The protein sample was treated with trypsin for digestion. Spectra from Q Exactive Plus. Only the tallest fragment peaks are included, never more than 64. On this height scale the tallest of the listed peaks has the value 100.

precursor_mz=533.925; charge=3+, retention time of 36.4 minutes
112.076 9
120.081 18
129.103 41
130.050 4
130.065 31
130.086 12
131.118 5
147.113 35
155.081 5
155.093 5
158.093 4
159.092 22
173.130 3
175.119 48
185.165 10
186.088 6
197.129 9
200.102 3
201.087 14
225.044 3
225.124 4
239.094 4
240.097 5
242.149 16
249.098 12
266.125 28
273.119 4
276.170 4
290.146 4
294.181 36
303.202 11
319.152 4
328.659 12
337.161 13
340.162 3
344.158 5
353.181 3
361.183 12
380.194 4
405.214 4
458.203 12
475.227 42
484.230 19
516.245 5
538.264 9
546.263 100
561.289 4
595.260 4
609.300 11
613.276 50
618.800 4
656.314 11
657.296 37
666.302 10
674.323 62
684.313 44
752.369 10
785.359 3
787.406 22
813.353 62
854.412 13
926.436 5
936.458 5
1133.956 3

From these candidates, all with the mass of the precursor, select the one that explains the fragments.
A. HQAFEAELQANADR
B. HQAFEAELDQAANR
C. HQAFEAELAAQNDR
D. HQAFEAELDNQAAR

A = HQAFEAELQANADR.

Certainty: 0.90
Peaks accounted for: 120.08 imm F, 158.09 y_1-NH3, 175.12 y_1, 186.09 internal-AN, 200.10 internal-QA, 201.09 internal-EA, 242.15 internal-LQ, 249.10 b_2-NH3, 266.13 b_2, 273.12 y_2-NH3, 290.15 y_2, 319.15 b_3-H2O, 328.66 y_6-H2O 2+, 337.16 b_3, 344.16 y_3-NH3, 361.18 y_3, 458.20 y_4-NH3, 475.23 y_4, 484.23 b_4, 546.26 y_5, 595.26 b_5-H2O, 613.28 b_5, 656.31 y_6-H2O, 657.30 y_6-NH3, 666.30 b_6-H2O, 674.32 y_6, 684.31 b_6, 785.36 a_7, 787.41 y_7, 813.35 b_7, 926.44 b_8